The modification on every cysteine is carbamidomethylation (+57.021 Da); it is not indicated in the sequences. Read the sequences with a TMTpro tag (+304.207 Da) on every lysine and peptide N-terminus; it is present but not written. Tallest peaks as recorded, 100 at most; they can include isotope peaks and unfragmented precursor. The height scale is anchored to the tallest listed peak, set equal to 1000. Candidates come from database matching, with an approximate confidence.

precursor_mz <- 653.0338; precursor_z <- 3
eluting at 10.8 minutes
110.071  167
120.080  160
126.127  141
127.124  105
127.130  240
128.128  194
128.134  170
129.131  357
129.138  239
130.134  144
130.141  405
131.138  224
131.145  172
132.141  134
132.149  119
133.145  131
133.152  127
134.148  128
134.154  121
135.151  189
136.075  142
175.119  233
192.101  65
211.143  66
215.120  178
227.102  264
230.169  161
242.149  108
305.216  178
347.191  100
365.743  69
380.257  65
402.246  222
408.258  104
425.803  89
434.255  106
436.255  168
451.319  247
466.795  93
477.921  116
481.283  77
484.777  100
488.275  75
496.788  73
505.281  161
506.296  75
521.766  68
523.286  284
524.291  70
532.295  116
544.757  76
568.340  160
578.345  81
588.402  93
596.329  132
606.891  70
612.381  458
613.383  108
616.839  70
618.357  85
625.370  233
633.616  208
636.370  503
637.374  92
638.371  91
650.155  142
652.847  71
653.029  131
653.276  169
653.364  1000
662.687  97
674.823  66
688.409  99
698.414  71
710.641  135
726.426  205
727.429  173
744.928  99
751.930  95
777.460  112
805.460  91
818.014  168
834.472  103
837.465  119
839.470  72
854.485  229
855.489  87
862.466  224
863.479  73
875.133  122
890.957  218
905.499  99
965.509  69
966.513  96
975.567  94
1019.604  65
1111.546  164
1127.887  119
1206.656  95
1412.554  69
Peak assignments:
mz,ion
126.127,reporter
127.124,reporter
127.130,reporter
128.128,reporter
128.134,reporter
129.131,reporter
129.138,reporter
130.134,reporter
130.141,reporter
131.138,reporter
131.145,reporter
132.141,reporter
132.149,reporter
133.145,reporter
133.152,reporter
134.148,reporter
134.154,reporter
135.151,reporter
175.119,y1
305.216,intact tag
402.246,y3
408.258,a1
436.255,b1
505.281,b2-18
523.286,b2
524.291,b2 iso1
612.381,y5
613.383,y5 iso1
618.357,b3-18
636.370,b3
637.374,b3 iso1
653.029,precursor^3+
726.426,y6
727.429,y6 iso1
834.472,a5
837.465,y7-17
854.485,y7
855.489,y7 iso1
862.466,b5
965.509,y8-17
1206.656,y10-18
Putative IDs:
1) MSLPELQQNPLVQR (confident, 99%)
Modified residues: only the fixed ones; Elemental formula: C79[13C]7H146N22[15N]2O25S; Calculated monoisotopic mass: 1956.0787 Da; Share of listed intensity explained: 49%; Taxon: Homo sapiens; Observed mass: 1956.080 Da; Peptide ends: one end was not made by the enzyme; Residues the ladder does not order: P4-E5, L6-Q7, P10-L11, V12-Q13

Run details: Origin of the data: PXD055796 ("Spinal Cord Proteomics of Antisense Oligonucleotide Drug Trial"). Species sampled: Homo sapiens. Recorded for this sample: run type: fraction series; material: spinal cord tissue; extract: high-pH reversed-phase peptide fraction; fraction: 05. Proteolysis was carried out with trypsin. How were the spectra acquired? On Orbitrap Astral, using HCD.